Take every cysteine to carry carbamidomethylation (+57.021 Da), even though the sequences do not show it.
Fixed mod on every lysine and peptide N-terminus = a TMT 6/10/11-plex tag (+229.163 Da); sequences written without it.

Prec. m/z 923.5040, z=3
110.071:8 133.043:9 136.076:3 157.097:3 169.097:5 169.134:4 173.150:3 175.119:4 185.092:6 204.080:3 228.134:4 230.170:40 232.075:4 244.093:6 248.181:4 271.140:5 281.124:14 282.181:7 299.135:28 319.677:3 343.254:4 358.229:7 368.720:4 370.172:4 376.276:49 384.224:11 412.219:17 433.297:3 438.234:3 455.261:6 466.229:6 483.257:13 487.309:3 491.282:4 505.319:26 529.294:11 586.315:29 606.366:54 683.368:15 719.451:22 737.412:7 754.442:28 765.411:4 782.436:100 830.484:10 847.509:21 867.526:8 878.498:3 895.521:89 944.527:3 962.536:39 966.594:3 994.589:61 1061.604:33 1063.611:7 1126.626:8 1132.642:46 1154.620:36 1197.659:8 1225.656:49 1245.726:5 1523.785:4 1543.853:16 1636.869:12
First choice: QGNGPVLVCAPSNIAVDQLTEK
Estimated confidence: 0.99
Modified residues: only the fixed ones
Chemical formula: C114[13C]8H204N30[15N]2O38S
Precursor error: -1.5 ppm
Matched intensity: 91%
Bonds covered: 18 of 21
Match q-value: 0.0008
Species: Homo sapiens
Precursor neutral mass: 2767.490 Da
Fragment annotation: 133.043: Imm-C(cam), 157.097: int PS-CO, 169.097: int AP, 185.092: int PS, 204.080: int CA-CO, 228.134: int NI, 230.170: tag ion, 232.075: int CA, 244.093: int DQ, 281.124: int PSN-H2O, 299.135: int PSN, 358.229: b1, 370.172: int APSN, 376.276: y1, 412.219: int PSNI, 483.257: int PSNIA, 487.309: y2-H2O, 505.319: y2, 529.294: b3, 586.315: b4, 606.366: y3, 683.368: b5, 719.451: y4, 754.442: a6, 765.411: b6-NH3, 782.436: b6, 830.484: y5-NH3, 847.509: y5, 867.526: a7, 878.498: b7-NH3, 895.521: b7, 944.527: y6-H2O, 962.536: y6, 966.594: a8, 994.589: b8, 1061.604: y7, 1126.626: a9, 1132.642: y8, 1154.620: b9, 1197.659: a10, 1225.656: b10, 1245.726: y9, 1523.785: b13, 1543.853: y12, 1636.869: b14

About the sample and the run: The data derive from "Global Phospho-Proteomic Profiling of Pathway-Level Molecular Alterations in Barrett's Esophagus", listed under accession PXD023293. Derived from Homo sapiens. The sample: material: esophageal biopsy; multiplexed: Barrett's esophagus, paired adjacent normal and non-Barrett's control biopsies. Proteolysis: trypsin. Note that the instrument was Q Exactive HF-X. The peak lists were processed by MaxQuant, which moves fragments of known charge to their 1+ m/z.